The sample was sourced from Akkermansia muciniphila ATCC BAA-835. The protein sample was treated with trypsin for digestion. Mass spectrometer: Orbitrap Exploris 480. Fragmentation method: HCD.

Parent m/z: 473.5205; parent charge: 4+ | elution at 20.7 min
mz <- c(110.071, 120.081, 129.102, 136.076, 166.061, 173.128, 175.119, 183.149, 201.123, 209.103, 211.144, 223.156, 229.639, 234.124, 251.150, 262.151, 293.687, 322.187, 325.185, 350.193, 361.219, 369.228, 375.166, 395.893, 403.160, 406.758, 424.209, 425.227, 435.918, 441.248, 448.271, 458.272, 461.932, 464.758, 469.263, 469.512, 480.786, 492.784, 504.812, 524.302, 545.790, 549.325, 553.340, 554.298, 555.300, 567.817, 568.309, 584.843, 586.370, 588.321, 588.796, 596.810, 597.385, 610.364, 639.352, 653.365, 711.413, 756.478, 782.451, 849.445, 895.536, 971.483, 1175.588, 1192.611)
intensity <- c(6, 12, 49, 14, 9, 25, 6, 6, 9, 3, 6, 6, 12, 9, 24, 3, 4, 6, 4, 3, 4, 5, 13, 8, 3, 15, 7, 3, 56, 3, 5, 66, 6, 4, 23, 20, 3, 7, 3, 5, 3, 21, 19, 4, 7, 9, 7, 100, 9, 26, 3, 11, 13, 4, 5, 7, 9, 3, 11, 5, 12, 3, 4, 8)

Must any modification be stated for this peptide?
None.

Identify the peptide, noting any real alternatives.
KVRFPESSGFGIKPVSR - 99%

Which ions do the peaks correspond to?
458.272,y4
588.321,y16^3+
469.263,p-NH3^4+
469.512,p-NH3^4+ 13C
229.639,y4^2+
120.081,imm F
596.810,b11^2+
586.370,y5
567.817,y11^2+
1192.611,b11
555.300,y15^3+
175.119,y1
211.144,b2-NH3
524.302,y10^2+
361.219,y3
1175.588,b11-NH3
293.687,y5^2+
756.478,y7
480.786,y9^2+
971.483,b9-NH3
262.151,y2
441.248,y4-NH3

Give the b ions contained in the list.
b11.

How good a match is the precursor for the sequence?
Calculated m/z 473.5192 implies an error of +2.8 ppm.

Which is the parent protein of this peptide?
Isocitrate dehydrogenase [NADP] (Amuc_1880, B2UN83), residues 188 to 204.